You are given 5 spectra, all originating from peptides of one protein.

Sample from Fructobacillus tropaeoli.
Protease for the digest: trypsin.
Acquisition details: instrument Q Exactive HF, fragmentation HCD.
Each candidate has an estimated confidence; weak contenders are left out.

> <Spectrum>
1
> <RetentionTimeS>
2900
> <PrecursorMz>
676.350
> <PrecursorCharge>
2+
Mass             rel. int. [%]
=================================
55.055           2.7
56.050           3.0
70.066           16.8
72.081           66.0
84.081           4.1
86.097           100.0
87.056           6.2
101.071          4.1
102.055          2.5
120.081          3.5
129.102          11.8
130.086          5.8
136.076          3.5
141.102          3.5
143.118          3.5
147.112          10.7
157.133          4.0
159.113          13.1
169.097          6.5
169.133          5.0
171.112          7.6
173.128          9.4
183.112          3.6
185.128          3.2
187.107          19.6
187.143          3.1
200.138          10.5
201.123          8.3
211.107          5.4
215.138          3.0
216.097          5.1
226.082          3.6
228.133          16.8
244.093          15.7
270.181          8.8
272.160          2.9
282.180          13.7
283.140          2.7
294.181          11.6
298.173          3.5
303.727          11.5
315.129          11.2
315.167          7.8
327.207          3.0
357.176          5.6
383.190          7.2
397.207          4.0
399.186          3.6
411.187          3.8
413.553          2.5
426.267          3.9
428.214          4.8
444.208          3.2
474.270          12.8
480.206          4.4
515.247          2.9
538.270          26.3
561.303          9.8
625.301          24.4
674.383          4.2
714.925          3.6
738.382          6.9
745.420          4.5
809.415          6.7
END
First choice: VSLNEAISPM[Oxidation]FK (confidence 0.99)
Peak identities:
mz,ion
70.066,imm P
72.081,imm V
84.081,imm K-NH3
86.097,imm L/I
87.056,imm N
102.055,imm E
120.081,imm F
129.102,y1-H2O+
130.086,y1-NH3+
147.112,y1+
157.133,int. AI-CO
159.113,a2+
169.097,b2-H2O+
173.128,int. SL-CO
183.112,int. SL-H2O
185.128,int. AI
187.107,b2+
200.138,int. LN-CO
201.123,int. SL
216.097,int. NE-CO
226.082,int. NE-H2O
228.133,int. LN
244.093,int. NE
272.160,int. AIS
282.180,b3-H2O+
294.181,y2+
298.173,int. ISP
315.129,int. NEA
315.167,int. SLN
357.176,int. LNE
397.207,b4-NH3+
428.214,int. LNEA
444.208,int. SLNE
474.270,y4-CH4SO+
538.270,y4+
561.303,y5-CH4SO+
625.301,y5+
674.383,y6-CH4SO+
738.382,y6+
745.420,y7-CH4SO+
809.415,y7+

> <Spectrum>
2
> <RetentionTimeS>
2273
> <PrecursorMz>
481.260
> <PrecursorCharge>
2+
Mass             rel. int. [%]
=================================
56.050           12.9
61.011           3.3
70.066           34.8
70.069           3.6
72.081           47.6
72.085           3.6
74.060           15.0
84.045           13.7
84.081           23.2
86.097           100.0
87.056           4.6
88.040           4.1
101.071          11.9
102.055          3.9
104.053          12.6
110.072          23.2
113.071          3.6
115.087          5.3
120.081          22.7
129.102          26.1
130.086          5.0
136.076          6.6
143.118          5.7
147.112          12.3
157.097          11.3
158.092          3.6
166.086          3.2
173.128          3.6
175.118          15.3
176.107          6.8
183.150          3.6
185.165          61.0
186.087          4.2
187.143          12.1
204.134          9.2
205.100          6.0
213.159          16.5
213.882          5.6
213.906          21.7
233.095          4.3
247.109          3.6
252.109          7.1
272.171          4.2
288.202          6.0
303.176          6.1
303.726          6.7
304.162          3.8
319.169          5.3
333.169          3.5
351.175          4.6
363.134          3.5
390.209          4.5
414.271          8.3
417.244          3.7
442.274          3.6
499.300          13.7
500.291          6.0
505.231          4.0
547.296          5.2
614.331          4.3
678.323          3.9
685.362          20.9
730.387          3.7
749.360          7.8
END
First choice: LVANM[Oxidation]IER (confidence 0.98)
Peak identities:
mz,ion
72.081,imm V
84.045,imm E-H2O
86.097,imm L/I
87.056,imm N
102.055,imm E
104.053,imm M
158.092,y1-NH3+
175.118,y1+
185.165,a2+
213.159,b2+
304.162,y2+
417.244,y3+
678.323,y5+
685.362,y6-CH4SO+
749.360,y6+

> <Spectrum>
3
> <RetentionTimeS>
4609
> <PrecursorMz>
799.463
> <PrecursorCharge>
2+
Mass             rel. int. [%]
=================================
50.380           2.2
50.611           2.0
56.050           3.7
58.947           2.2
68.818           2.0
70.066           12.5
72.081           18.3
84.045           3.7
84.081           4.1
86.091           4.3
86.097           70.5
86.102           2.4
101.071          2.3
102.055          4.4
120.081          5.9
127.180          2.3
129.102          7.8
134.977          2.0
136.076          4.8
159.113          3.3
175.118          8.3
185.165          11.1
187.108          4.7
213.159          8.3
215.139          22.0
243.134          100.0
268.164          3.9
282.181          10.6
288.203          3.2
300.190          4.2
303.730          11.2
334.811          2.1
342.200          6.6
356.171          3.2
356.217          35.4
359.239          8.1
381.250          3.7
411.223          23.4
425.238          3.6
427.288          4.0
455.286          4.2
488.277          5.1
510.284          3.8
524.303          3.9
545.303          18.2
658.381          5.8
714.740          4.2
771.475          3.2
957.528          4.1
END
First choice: LEIVSVGELIGEAIR (confidence 0.99)
Peak identities:
mz,ion
72.081,imm V
84.045,imm E-H2O
86.097,imm L/I
102.055,imm E
159.113,int. VS-CO
175.118,y1+
185.165,int. IV-CO
187.108,int. VS
213.159,int. IV
215.139,a2+
243.134,b2+
282.181,int. IVS-H2O
288.203,y2+
300.190,int. IVS
342.200,int. EIV
356.217,b3+
359.239,y3+
427.288,a4+
455.286,b4+
488.277,y4+
524.303,b5-H2O+
545.303,y5+
658.381,y6+
771.475,y7+
957.528,y9+

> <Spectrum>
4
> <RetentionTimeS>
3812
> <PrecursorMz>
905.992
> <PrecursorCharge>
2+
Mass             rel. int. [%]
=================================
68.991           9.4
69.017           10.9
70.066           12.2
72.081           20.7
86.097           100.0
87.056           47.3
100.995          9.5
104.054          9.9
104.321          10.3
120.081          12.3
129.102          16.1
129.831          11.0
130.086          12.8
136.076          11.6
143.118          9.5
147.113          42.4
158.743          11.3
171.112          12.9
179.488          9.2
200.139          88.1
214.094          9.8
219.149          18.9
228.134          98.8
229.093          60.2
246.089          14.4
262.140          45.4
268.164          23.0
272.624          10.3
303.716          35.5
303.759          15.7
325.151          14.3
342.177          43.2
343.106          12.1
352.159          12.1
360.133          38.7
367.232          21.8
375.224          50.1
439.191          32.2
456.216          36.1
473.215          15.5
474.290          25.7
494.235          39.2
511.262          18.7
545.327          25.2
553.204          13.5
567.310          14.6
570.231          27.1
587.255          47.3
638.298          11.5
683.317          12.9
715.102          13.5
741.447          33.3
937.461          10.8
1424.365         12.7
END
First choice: NLNNMLGLEAPVAVIDK (confidence 0.99)
Peak identities:
mz,ion
70.066,imm P
72.081,imm V
86.097,imm L/I
87.056,a1+
104.054,imm M
129.102,y1-H2O+
130.086,y1-NH3+
143.118,int. LG-CO
147.113,y1+
171.112,int. LG
200.139,a2+
228.134,b2+
229.093,int. NN
246.089,int. NM
262.140,y2+
268.164,int. APV
325.151,b3-NH3+
342.177,b3+
360.133,int. NNM
367.232,int. PVAV
375.224,y3+
439.191,b4-NH3+
456.216,b4+
473.215,int. LNNM
474.290,y4+
545.327,y5+
570.231,b5-NH3+
587.255,b5+
683.317,b6-NH3+
741.447,y7+

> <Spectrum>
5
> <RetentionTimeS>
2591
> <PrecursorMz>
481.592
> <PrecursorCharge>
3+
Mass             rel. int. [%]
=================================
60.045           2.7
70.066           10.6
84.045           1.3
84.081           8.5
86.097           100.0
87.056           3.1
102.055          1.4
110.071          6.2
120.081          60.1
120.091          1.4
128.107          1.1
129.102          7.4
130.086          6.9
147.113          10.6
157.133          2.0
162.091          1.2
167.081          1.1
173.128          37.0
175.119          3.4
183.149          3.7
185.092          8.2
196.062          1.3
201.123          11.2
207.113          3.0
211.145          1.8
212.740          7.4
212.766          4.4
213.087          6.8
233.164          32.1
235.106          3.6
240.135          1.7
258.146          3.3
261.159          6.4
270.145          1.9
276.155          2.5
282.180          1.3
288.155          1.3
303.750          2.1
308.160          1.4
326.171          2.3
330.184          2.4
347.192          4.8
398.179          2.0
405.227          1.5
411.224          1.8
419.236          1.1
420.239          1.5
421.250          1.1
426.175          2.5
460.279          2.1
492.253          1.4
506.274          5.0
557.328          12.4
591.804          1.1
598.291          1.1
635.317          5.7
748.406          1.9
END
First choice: LFSLSSNHPLAEK (confidence 0.99)
Peak identities:
mz,ion
60.045,imm S
70.066,imm P
84.045,imm E-H2O
84.081,imm K-NH3
86.097,imm L/I
87.056,imm N
102.055,imm E
110.071,imm H
120.081,imm F
129.102,y1-H2O+
130.086,y1-NH3+
147.113,y1+
173.128,int. SL-CO
183.149,int. PL-CO
201.123,int. SL
207.113,int. FS-CO
211.145,int. PL
233.164,a2+
235.106,int. FS
258.146,y2-H2O+
261.159,b2+
270.145,int. SLS-H2O
276.155,y2+
282.180,int. PLA
288.155,int. SLS
330.184,b3-H2O+
347.192,y3+
411.224,int. PLAE
419.236,int. HPLA
426.175,int. SSNH
460.279,y4+
492.253,b9++
557.328,y5+
591.804,y11++

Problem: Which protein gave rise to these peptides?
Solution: Ribose-phosphate pyrophosphokinase (prsA, A0A3F3HGJ3).

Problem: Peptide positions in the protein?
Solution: LFSLSSNHPLAEK (8-20), LVANMIER (113-120), NLNNMLGLEAPVAVIDK (183-199), LEIVSVGELIGEAIR (291-305), VSLNEAISPMFK (307-318).

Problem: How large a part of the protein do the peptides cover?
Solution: Sequence coverage: 65/329 residues, 20%.